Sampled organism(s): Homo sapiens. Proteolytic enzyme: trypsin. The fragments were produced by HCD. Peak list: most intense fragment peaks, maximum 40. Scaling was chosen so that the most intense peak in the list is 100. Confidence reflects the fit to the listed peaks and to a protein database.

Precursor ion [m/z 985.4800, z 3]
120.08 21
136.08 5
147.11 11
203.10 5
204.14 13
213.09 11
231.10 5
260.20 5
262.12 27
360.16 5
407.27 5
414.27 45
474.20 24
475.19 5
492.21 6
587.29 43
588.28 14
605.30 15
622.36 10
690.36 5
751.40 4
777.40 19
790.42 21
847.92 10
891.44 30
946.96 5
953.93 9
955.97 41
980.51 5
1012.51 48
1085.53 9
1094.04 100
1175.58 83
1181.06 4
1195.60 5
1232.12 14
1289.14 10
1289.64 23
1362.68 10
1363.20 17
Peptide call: ETFNLYYLESDRDLGASTQESQFLK - 0.99
Calculated monoisotopic mass: 2953.3981 Da
Explained intensity: 87%
Protein: Ephrin type-A receptor 8 (EPHA8, P29322)
Position in protein: 120-144
Species: Homo sapiens
Order not fixed by the main ion series: E1-T2, R12-L14, G15-S17, T18-Q19, S21-Q22
Fragment annotation: y1 (147.11) | y2 (260.20) | y3 (407.27) | y3^2+ (204.14) | y5 (622.36) | y6 (751.40) | y8 (980.51) | y11 (1195.60) | y14^2+ (790.42) | y15^2+ (847.92) | y16^2+ (891.44) | y17^2+ (955.97) | y18^2+ (1012.51) | y19^2+ (1094.04) | y20^2+ (1175.58) | y21^2+ (1232.12) | y22^2+ (1289.14) | y23^2+ (1362.68) | b2 (231.10) | b4 (492.21) | b5 (605.30) | y17-18^2+ (946.96) | y19-17^2+ (1085.53) | b2-18 (213.09) | b3-18 (360.16) | b4-18 (474.20) | b4-17 (475.19) | b5-18 (587.29) | b5-17 (588.28) | a2 (203.10) | internal FN (262.12) | imm(F) (120.08) | imm(Y) (136.08) | y22^2+ 13C (1289.64)